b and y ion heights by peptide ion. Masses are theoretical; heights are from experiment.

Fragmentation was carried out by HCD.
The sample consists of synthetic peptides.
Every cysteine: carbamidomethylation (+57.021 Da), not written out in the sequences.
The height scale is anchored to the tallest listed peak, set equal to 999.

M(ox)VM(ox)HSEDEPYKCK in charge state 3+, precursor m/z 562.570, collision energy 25
991.350	372 [b8]
862.307	444 [b7]
769.834	124 [y12++]
747.280	111 [b6]
720.300	335 [y11++]
695.354	376 [y5]
646.782	201 [y10++]
598.302	143 [y4]
496.178	268 [b8++]
470.216	191 [y7++]
431.657	122 [b7++]
412.702	377 [y6++]
348.181	999 [y5++]

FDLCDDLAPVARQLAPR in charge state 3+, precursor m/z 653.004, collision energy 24
950.392	26 [b8]
905.467	200 [y16++]
891.946	5 [b16++]
879.355	19 [b7]
847.954	509 [y15++]
791.412	999 [y14++]
766.271	36 [b6]
711.397	875 [y13++]
653.883	414 [y12++]
651.244	43 [b5]
596.370	209 [y11++]
539.828	284 [y10++]
536.217	60 [b4]
504.309	258 [y9++]
456.293	4 [y4]
455.783	7 [y8++]
406.248	12 [y7++]
376.187	132 [b3]
370.730	4 [y6++]
272.172	4 [y2]
263.103	309 [b2]

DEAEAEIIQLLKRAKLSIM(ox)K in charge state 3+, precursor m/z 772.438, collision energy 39
1203.761	18 [y10]
1090.677	18 [y9]
1036.119	24 [y18++]
1000.600	22 [y17++]
962.582	22 [y8]
936.079	48 [y16++]
900.561	44 [y15++]
836.039	49 [y14++]
779.497	72 [y13++]
735.443	11 [y6]
722.955	49 [y12++]
658.926	14 [y11++]
645.236	25 [b6]
607.348	29 [y5]
602.384	17 [y10++]
516.194	16 [b5]
494.264	73 [y4]
445.157	75 [b4]
407.232	23 [y3]
316.114	313 [b3]
294.148	170 [y2]
245.077	999 [b2]
147.113	84 [y1]

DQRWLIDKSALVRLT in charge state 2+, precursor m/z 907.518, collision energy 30
887.567	514 [y8]
850.004	999 [y14++]
847.989	25 [b14++]
812.441	256 [b6]
791.447	111 [b13++]
785.975	34 [y13++]
759.472	63 [y7]
707.924	27 [y12++]
699.357	52 [b5]
607.320	21 [b10++]
601.403	24 [y5]
586.273	22 [b4]
571.801	19 [b9++]
488.319	22 [y4]
400.194	134 [b3]
389.251	33 [y3]
244.093	83 [b2]

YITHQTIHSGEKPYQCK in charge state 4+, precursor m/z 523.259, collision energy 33
1096.509	37 [y9]
788.383	143 [y13++]
724.354	102 [y12++]
695.318	203 [y5]
643.320	139 [b5]
642.988	160 [y16+++]
634.307	67 [b11++]
617.288	227 [y10++]
605.293	999 [y15+++]
571.611	353 [y14+++]
548.758	198 [y9++]
525.924	37 [y13+++]
515.261	97 [b4]
505.242	125 [y8++]
498.256	35 [b13+++]
497.759	87 [b8++]
483.238	47 [y12+++]
435.202	36 [y3]
411.861	92 [y10+++]
380.193	96 [b10+++]
348.163	157 [y5++]
307.143	79 [y2]
277.155	125 [b2]
147.113	130 [y1]

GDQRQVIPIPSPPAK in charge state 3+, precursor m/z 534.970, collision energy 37
1007.563	17 [b9]
806.477	292 [y8]
797.426	212 [b7]
709.424	50 [y7]
684.342	459 [b6]
596.340	680 [y6]
585.274	191 [b5]
499.287	87 [y5]
457.215	83 [b4]
447.743	43 [b8++]
412.255	999 [y4]
342.675	42 [b6++]
315.203	121 [y3]
298.674	85 [y6++]
293.141	47 [b5++]
173.056	14 [b2]
147.113	89 [y1]

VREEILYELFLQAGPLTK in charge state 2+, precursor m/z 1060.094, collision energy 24
1661.890	520 [b14]
1604.868	828 [b13]
1533.831	428 [b12]
1492.841	275 [y13]
1405.773	440 [b11]
1292.688	366 [b10]
1216.694	269 [y11]
1145.620	786 [b9]
1087.651	361 [y10]
1032.536	823 [b8]
987.041	373 [b17++]
974.567	504 [y9]
903.493	363 [b7]
827.499	469 [y8]
802.938	227 [b13++]
740.430	313 [b6]
714.414	446 [y7]
627.346	234 [b5]
586.356	852 [y6]
515.319	999 [y5]
514.262	204 [b4]
458.297	622 [y4]
248.160	410 [y2]
147.113	182 [y1]

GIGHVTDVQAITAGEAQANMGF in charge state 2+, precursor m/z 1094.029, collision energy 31
1648.829	103 [b17]
1520.770	219 [b16]
1449.733	267 [b15]
1320.691	97 [b14]
1263.669	358 [b13]
1192.632	162 [b12]
1091.584	999 [b11]
978.500	843 [b10]
907.463	434 [b9]
779.405	445 [b8]
680.336	384 [b7]
539.228	151 [y5]
464.262	366 [b5]
365.193	253 [b4]
354.148	263 [y3]
223.108	126 [y2]

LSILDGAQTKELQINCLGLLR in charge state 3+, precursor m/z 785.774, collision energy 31
1685.937	15 [y14]
1557.878	59 [y13]
1456.830	75 [y12]
1397.763	50 [b13]
1328.735	259 [y11]
1269.705	66 [b12]
1199.693	235 [y10]
1156.621	125 [b11]
1121.615	192 [y20++]
1086.609	361 [y9]
1078.099	183 [y19++]
1021.557	733 [y18++]
965.015	999 [y17++]
958.550	540 [y8]
907.501	656 [y16++]
899.483	125 [b9]
878.991	117 [y15++]
845.466	884 [y7]
798.436	32 [b8]
779.443	171 [y13++]
731.423	306 [y6]
728.919	141 [y12++]
699.385	50 [b13++]
670.377	44 [b7]
635.356	42 [b12++]
578.814	98 [b11++]
571.393	271 [y5]
543.808	25 [y9++]
542.318	88 [b5]
479.779	23 [y8++]
458.309	479 [y4]
427.292	115 [b4]
423.237	36 [y7++]
401.287	87 [y3]
366.215	30 [y6++]
314.207	472 [b3]
288.203	148 [y2]
201.123	724 [b2]
175.119	280 [y1]

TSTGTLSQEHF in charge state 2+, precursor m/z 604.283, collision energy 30
1106.511	65 [y10]
1019.479	588 [y9]
918.432	800 [y8]
861.410	310 [y7]
760.362	550 [y6]
647.278	999 [y5]
560.246	135 [y4]
553.759	25 [y10++]
521.744	15 [b10++]
510.243	114 [y9++]
459.719	17 [y8++]
448.204	33 [b5]
432.188	168 [y3]
431.209	59 [y7++]
380.685	23 [y6++]
347.156	58 [b4]
324.143	8 [y5++]
303.145	401 [y2]
290.135	17 [b3]
189.087	588 [b2]
166.086	44 [y1]

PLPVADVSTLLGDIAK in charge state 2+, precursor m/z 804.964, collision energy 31
1398.784	444 [y14]
1301.731	125 [y13]
1278.694	9 [b13]
1202.663	604 [y12]
1131.626	236 [y11]
1016.599	176 [y10]
993.562	9 [b10]
917.530	433 [y9]
830.498	120 [y8]
756.438	78 [y15++]
729.451	76 [y7]
699.896	999 [y14++]
692.398	27 [b7]
616.366	127 [y6]
593.329	28 [b6]
503.282	169 [y5]
478.302	31 [b5]
446.261	37 [y4]
407.265	44 [b4]
331.234	47 [y3]
308.197	58 [b3]
218.150	70 [y2]
211.144	274 [b2]
147.113	56 [y1]

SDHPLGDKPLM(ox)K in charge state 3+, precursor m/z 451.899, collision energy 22
1014.565	11 [y9]
917.512	19 [y8]
850.405	50 [b8]
804.428	56 [y7]
747.407	8 [y6]
722.310	290 [b7]
633.829	42 [y11++]
632.380	25 [y5]
607.283	35 [b6]
604.292	107 [b11++]
576.316	487 [y10++]
550.262	59 [b5]
530.775	37 [b10++]
507.786	999 [y9++]
504.285	497 [y4]
474.233	22 [b9++]
459.260	36 [y8++]
437.178	13 [b4]
425.706	89 [b8++]
407.232	33 [y3]
402.718	39 [y7++]
374.207	13 [y6++]
340.125	339 [b3]
316.694	172 [y5++]
294.148	22 [y2]
252.646	186 [y4++]
203.066	148 [b2]
147.113	50 [y1]

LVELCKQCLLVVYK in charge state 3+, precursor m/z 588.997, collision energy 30
1310.696	51 [y10]
1150.665	106 [y9]
1144.585	78 [b9]
1031.501	39 [b8]
1022.570	199 [y8]
894.512	171 [y7]
826.449	338 [y13++]
776.915	999 [y12++]
743.412	18 [b6]
734.481	65 [y6]
712.394	280 [y11++]
655.852	398 [y10++]
621.397	162 [y5]
575.836	110 [y9++]
572.796	66 [b9++]
516.254	53 [b8++]
508.313	185 [y4]
409.245	324 [y3]
342.202	158 [b3]
310.176	573 [y2]
213.160	588 [b2]
147.113	181 [y1]